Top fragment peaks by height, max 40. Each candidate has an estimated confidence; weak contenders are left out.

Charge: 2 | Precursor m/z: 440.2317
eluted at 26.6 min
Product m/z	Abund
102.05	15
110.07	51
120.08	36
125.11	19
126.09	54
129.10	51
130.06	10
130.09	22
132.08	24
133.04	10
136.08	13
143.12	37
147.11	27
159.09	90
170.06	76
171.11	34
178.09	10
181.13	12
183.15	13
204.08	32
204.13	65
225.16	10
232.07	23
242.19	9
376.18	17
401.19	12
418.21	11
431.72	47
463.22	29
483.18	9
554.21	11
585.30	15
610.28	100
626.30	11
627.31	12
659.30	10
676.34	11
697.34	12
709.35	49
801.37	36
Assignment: (ac)-KVFSGDGK [firm, 99%]
Modified residues: acetylation on the N-terminus
Molecular formula: C39H62N10O13
Calculated monoisotopic mass: 878.4498 Da
Matched intensity: 47%
Bond coverage: 6 of 7
Protein's organism: Homo sapiens
Precursor neutral mass: 878.449 Da
Ion assignments: 120.08 = imm. F | 129.10 = y1-H2O | 130.09 = y1-NH3 | 143.12 = a1 | 147.11 = y1 | 171.11 = b1 | 204.13 = y2 | 242.19 = a2 | 376.18 = y4 | 431.72 = prec-NH3^2+ | 463.22 = y5 | 610.28 = y6 | 659.30 = b6-NH3 | 709.35 = y7

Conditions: The biological source of the sample is Homo sapiens. For digestion, trypsin was used. The fragments were produced by HCD.